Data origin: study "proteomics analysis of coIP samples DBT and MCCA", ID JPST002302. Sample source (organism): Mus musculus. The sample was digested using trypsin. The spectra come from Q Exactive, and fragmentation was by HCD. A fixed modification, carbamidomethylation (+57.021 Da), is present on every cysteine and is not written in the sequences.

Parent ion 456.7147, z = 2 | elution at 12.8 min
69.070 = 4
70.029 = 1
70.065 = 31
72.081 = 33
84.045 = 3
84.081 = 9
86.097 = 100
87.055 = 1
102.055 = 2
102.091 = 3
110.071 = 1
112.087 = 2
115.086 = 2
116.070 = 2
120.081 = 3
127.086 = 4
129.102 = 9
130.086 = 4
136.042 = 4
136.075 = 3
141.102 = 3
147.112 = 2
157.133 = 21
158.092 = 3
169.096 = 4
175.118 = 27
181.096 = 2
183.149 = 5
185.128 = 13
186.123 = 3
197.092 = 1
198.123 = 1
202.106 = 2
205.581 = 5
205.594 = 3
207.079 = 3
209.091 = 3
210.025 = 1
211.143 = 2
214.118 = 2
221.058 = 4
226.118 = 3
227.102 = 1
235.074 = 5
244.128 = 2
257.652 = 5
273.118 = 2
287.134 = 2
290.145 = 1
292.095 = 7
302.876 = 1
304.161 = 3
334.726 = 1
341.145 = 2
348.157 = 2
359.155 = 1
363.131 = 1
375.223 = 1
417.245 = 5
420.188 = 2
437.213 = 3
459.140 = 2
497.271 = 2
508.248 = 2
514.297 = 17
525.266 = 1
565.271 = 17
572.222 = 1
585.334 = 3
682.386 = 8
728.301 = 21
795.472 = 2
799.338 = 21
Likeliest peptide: IAM[+31.9898]GAFDR
Confidence: 90%
Could also be: none in contention
Mass error: -2.5 ppm
Share of listed intensity explained: 54%
Cleavages seen: 7 of 7
From protein: Medium-chain specific acyl-CoA dehydrogenase, mitochondrial (Acadm, P45952)
Measured neutral mass: 911.415 Da
Fragment assignments: 86.097 -> imm(L/I), 175.118 -> y1, 799.338 -> y7, 157.133 -> a2, 728.301 -> y6, 565.271 -> y5, 185.128 -> b2, 292.095 -> int AM[+31.9898]G, 235.074 -> int AM[+31.9898], 221.058 -> int M[+31.9898]G, 437.213 -> y3, 207.079 -> int AM[+31.9898]-CO, 158.092 -> y1-NH3, 120.081 -> imm(F), 273.118 -> y2-NH3, 420.188 -> y3-NH3, 508.248 -> y4, 112.087 -> imm(R-NH3), 348.157 -> b3, 290.145 -> y2, 363.131 -> int AM[+31.9898]GA